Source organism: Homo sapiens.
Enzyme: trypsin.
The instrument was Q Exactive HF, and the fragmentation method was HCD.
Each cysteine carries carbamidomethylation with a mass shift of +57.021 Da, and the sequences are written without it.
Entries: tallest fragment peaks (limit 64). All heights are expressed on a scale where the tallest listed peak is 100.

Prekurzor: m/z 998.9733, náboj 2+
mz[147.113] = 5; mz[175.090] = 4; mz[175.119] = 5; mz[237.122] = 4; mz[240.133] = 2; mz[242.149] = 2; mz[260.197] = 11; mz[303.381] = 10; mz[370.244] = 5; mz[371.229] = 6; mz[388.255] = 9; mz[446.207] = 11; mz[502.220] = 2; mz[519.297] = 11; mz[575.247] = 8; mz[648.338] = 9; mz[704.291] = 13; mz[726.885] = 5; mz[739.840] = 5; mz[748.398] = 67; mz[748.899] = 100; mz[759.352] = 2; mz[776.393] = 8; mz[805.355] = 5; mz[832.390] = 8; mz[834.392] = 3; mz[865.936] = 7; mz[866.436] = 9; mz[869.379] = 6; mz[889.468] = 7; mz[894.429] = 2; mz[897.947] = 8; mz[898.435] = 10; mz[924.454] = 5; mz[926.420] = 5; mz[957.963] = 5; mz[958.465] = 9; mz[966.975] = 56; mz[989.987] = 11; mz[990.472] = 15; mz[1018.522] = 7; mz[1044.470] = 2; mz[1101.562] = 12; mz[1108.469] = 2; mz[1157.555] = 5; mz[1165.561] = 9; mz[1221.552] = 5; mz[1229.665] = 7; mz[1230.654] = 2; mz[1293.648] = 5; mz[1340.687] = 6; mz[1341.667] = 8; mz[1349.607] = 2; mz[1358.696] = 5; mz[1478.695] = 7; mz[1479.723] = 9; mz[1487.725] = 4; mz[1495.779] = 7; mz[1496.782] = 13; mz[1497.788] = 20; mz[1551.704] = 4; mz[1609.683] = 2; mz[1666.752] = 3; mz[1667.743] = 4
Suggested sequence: AMKDEEKM(+15.99)ELQEMQLK [uncertain, 50%]; or AMKDEEKM(+15.99)EIQEMQLK [uncertain, 50%]
The sequence fits with Ile and with Leu.
Peak labels (best match):
147.113  y1
260.197  y2
388.255  y3
519.297  y4
648.338  y5
776.393  y6
889.468  y7
1018.522  y8
1165.561  y9
1293.648  y10
1666.752  y13
897.947  y14²⁺
446.207  b4
575.247  b5
704.291  b6
832.390  b7
1108.469  b9
1221.552  b10
1349.607  b11
739.840  b12²⁺
1609.683  b13
805.355  b13²⁺
869.379  b14²⁺
370.244  y3-H2O
371.229  y3-NH3
1101.562  y9-CH4SO
1358.696  y11-CH4SO
865.936  y14-CH4SO²⁺
1044.470  b9-CH4SO
1157.555  b10-CH4SO
175.090  a2
966.975  precursor-CH4SO²⁺
990.472  precursor-NH3²⁺
866.436  y14-CH4SO²⁺ M+1
1667.743  y13 M+1